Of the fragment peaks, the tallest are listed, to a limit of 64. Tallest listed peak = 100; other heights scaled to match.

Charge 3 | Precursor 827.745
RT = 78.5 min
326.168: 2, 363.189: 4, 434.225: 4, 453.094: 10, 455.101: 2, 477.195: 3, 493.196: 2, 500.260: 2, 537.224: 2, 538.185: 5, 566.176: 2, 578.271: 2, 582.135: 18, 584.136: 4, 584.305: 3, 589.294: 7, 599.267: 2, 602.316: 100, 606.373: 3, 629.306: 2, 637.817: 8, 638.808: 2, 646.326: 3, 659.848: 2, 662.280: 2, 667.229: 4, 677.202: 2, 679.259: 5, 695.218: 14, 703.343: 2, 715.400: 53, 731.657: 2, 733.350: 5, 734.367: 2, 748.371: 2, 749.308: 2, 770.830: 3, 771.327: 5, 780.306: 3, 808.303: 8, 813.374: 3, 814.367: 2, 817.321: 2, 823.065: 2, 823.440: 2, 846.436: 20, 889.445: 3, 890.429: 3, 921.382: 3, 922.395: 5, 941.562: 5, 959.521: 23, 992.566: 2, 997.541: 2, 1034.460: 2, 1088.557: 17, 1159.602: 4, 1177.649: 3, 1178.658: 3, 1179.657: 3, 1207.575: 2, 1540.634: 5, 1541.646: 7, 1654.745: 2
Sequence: AKPYEGSILEADC[Trioxidation]DILIPAASEK
Assignment confidence: 0.85
Modified residues: trioxidation on C13; Formula: C107H173N25O40S; Theoretical neutral mass: 2480.1992 Da; Share of listed intensity explained: 68%; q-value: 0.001; Protein match: Glutamate dehydrogenase 1, mitochondrial (GLUD1, P00367); Organism: Homo sapiens
Identified fragments:
- 363.189: y3
- 434.225: y4
- 602.316: y6
- 715.400: y7
- 941.562: y9
- 1207.575: y11
- 589.294: b5
- 646.326: b6
- 733.350: b7
- 846.436: b8
- 959.521: b9
- 1088.557: b10
- 1159.602: b11
- 637.817: b12++
- 1540.634: b14
- 770.830: b14++
- 584.305: y6-H2O
- 629.306: b12-NH3++
- 453.094: int(ADC[Trioxidation]D)
- 493.196: int(C[Trioxidation]DIL)
- 771.327: b14++ 13C
- 1541.646: b14 13C

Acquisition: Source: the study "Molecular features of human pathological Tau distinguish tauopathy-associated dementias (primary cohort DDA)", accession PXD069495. The analysed material came from Homo sapiens. Conditions of this sample: material: cerebral cortex; clinical group: chronic traumatic encephalopathy; extract: sarkosyl-insoluble fraction. The peptides result from digestion with trypsin. Mass spectrometer used: timsTOF Pro.